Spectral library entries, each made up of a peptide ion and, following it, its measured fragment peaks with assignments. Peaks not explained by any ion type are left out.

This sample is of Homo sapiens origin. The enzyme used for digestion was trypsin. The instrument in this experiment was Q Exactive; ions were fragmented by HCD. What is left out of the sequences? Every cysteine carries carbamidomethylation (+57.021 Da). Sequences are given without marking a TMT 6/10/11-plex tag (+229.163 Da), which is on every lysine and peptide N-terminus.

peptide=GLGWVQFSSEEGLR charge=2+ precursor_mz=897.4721
• (643.376,100) b4
• (230.170,92) cleaved tag
• (287.191,79) b1
• (615.382,76) a4
• (175.119,76) y1
• (345.224,75) y3
• (870.504,73) b6
• (742.445,72) b5
• (457.297,71) b3
• (372.281,56) a2
• (400.276,54) b2
• (1394.670,52) y12
• (474.267,47) y4
• (1052.500,44) y9
• (1151.571,42) y10
• (924.441,30) y8
• (158.092,27) y1-NH3
• (1017.570,23) b7
• (777.375,23) y7
• (714.449,22) a5
• (1507.754,21) y13
• (259.197,20) a1
• (1337.648,18) y11
• (328.198,18) y3-NH3
• (888.467,18) prec-H2O 2+
• (120.081,17) Imm-F
• (1035.478,17) y9-NH3
• (690.342,15) y6
• (1320.685,13) b10
Est. probability: 0.99

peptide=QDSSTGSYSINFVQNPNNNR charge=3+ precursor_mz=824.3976
• (614.301,100) y5
• (136.076,71) Imm-Y
• (1124.503,66) b9-H2O
• (230.170,62) cleaved tag
• (955.471,60) y8
• (856.404,59) y7
• (728.343,58) y6
• (892.420,52) b7
• (874.411,50) b7-H2O
• (1142.518,45) b9
• (805.385,43) b6
• (1216.584,43) y10
• (748.364,33) b5
• (234.124,27) int(NF-CO)
• (120.081,26) Imm-F
• (473.256,26) b2
• (597.275,24) y5-NH3
• (647.318,24) b4
• (560.287,21) b3
• (1102.537,21) y9
• (262.118,20) int(NF)
• (839.375,20) y7-NH3
• (1055.484,20) b8
• (175.119,19) y1
• (864.426,16) a7
• (358.229,15) b1
Est. probability: 0.99

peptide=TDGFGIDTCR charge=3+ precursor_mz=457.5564
• (503.266,100) b3
• (120.081,84) Imm-F
• (551.224,77) y4
• (446.245,54) b2
• (707.356,54) b5
• (436.197,52) y3
• (230.170,45) cleaved tag
• (622.340,37) a4
• (650.335,33) b4
• (175.119,31) y1
• (318.123,20) y2-NH3
• (721.331,18) y6
• (335.149,14) y2
• (533.214,12) y4-H2O
• (331.218,11) b1
• (475.268,8) a3
• (679.362,8) a5
• (133.043,7) Imm-C(cam)
• (158.092,7) y1-NH3
• (664.307,7) y5
• (205.097,6) int(GF)
• (534.198,6) y4-NH3
• (262.086,6) int(TC)
Est. probability: 0.99

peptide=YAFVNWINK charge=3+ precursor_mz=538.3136
• (490.319,100) y2
• (159.092,95) Imm-W
• (611.339,78) b3
• (824.451,59) b5
• (464.271,50) b2
• (230.170,45) cleaved tag
• (710.408,37) b4
• (603.403,29) y3
• (376.276,24) y1
• (393.234,22) b1
• (583.345,17) a3
• (473.292,16) y2-NH3
• (796.456,9) a5
• (436.276,9) a2
• (682.412,8) a4
• (365.239,7) a1
• (120.081,6) Imm-F
• (982.535,5) a6
• (789.483,3) y4
• (472.311,3) y2-H2O
• (1010.531,3) b6
Est. probability: 0.99